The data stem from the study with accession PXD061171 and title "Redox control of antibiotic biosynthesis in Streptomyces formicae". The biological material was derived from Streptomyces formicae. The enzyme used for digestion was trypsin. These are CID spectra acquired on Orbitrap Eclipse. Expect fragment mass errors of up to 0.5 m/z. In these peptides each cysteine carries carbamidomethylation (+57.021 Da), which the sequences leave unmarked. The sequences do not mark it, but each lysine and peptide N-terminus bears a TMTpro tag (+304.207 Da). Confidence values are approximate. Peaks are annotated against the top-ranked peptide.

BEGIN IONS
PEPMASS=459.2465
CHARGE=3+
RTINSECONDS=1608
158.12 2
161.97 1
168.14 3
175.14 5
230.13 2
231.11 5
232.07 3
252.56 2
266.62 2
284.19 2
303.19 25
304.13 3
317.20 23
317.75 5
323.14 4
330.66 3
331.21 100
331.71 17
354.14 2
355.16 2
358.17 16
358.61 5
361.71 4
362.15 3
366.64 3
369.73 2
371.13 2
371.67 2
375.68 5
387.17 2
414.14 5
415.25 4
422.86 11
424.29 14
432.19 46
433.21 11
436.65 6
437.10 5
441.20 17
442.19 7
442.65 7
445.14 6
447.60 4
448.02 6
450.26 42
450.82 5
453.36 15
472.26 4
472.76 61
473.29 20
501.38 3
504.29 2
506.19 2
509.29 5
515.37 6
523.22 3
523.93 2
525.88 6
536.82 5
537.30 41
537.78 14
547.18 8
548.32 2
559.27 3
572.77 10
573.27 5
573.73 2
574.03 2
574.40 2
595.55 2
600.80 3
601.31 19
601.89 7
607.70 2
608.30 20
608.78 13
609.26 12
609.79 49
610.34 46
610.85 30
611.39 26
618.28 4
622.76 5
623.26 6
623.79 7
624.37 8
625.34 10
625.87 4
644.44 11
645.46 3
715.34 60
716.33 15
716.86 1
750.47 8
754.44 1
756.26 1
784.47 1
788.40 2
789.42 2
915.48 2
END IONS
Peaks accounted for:
m/z 175.14: y1 +R
m/z 303.19: y3 +AG
m/z 432.19: y4 +E
m/z 547.18: y5 +D
m/z 618.28: y6 +A
m/z 715.34: y7 +P
m/z 358.17: y7^2
m/z 422.86: y8^2 +E
m/z 331.21: b3^2 +RAE
m/z 472.76: b6^2 +PAD
m/z 537.30: b7^2 +E
m/z 572.77: b8^2 +A
m/z 601.31: b9^2 +G
m/z 644.44: b3-NH3
m/z 453.36: precursor-H2O^3
m/z 433.21: y4 M+1
m/z 548.32: y5 M+1
m/z 645.46: b3-NH3 M+1
m/z 716.33: y7 M+1
Suggested sequence: RAEPADEAGR, probability 99%
Chemical formula: C50[13C]7H95N17[15N]2O20
Share of listed intensity explained: 44%
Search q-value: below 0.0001
Source protein: Serine phosphatase RsbU, regulator of sigma subunit (KY5_3850c, A0A291QBC5)
Order not shown by the fragments: R1-A2